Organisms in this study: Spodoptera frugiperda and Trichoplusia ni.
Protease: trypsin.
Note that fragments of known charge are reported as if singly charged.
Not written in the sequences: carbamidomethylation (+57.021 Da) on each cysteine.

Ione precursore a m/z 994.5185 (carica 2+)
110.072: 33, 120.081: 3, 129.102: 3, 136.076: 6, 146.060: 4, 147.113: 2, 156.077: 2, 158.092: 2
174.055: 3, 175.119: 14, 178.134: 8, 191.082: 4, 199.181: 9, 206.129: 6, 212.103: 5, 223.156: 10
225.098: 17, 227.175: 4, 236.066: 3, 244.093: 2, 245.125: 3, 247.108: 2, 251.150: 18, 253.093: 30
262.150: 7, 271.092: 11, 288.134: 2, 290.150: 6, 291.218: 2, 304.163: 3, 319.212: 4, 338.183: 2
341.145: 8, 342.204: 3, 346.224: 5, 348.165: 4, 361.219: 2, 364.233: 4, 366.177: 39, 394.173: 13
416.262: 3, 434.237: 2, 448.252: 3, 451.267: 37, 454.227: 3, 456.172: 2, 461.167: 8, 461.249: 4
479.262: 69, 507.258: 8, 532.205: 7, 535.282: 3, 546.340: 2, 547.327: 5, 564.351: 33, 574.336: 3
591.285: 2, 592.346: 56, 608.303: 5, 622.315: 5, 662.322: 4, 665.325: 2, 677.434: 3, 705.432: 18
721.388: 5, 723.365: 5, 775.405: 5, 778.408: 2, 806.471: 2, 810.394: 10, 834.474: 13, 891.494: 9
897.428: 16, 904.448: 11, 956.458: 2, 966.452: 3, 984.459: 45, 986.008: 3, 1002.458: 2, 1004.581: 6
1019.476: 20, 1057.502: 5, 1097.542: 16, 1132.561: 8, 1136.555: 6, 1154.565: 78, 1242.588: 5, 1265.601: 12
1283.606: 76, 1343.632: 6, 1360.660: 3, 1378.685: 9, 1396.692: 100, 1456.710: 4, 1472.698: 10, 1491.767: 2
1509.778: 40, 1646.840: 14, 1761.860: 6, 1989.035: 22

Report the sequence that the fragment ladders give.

The precursor at m/z 994.5185, charge 2+, has a neutral mass of 1987.022 Da.

The y ions, taken from the C-terminus, build up from water plus a proton (19.018):
y1 175.119: +156.101 = R
y2 262.150: +87.031 = S
y3 361.219: +99.069 = V
y4 448.252: +87.033 = S
y5 535.282: +87.030 = S
y6 622.315: +87.033 = S
y7 723.365: +101.050 = T
y8 810.394: +87.029 = S
y9 897.428: +87.034 = S
y10 984.459: +87.031 = S
y11 1097.542: +113.083 = L/I
y12 1154.565: +57.023 = G
y13 1283.606: +129.041 = E
y14 1396.692: +113.086 = L/I
y15 1509.778: +113.086 = L/I
y16 1646.840: +137.062 = H
y17 1761.860: +115.020 = D
From the last y ion to the intact peptide (MH+): 226.17 = a gap consistent with L/I + L/I

b ladder, read from the N-terminal end, beginning with a proton (1.007):
b2 227.175: +226.168 = a gap consistent with L/I + L/I
b3 342.204: +115.029 = D
b4 479.262: +137.058 = H
b5 592.346: +113.084 = L/I
b6 705.432: +113.086 = L/I
b7 834.474: +129.042 = E
b8 891.494: +57.020 = G
b9 1004.581: +113.087 = L/I

What the steps support is [226.168 Da]DHLLEGLSSSTSSSVSR; they leave the rest open. Mass does not tell L from I, so L stands for either.

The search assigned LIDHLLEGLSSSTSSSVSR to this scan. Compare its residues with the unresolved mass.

LI accounts for the 226.168 gap (calc. 226.168).
Total: 1987.022 Da calculated, 1987.022 Da from the precursor.

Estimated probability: 0.99
Identified fragments: 1396.692 = y14; 1154.565 = y12; 1283.606 = y13; 479.262 = b4; 592.346 = b5; 984.459 = y10; 1509.778 = y15; 366.177 = IDH internal; 451.267 = a4; 110.072 = Imm-H; 564.351 = a5; 253.093 = DH internal; 705.432 = b6; 251.150 = HL internal; 225.098 = DH-CO internal; 1097.542 = y11; 897.428 = y9; 175.119 = y1; 1646.840 = y16; 834.474 = b7; 1265.601 = y13-H2O; 223.156 = HL-CO internal; 810.394 = y8; 891.494 = b8; 1378.685 = y14-H2O; 199.181 = a2; 262.150 = y2; 1136.555 = y12-H2O; 1761.860 = y17; 1004.581 = b9; 723.365 = y7; 622.315 = y6; 461.249 = b4-H2O; 227.175 = b2; 364.233 = HLL internal; 677.434 = a6; 574.336 = b5-H2O; 535.282 = y5; 342.204 = b3; 986.008 = prec-NH3++; 448.252 = y4; 245.125 = y2-NH3; 966.452 = y10-H2O; 158.092 = y1-NH3; 1491.767 = y15-H2O; 361.219 = y3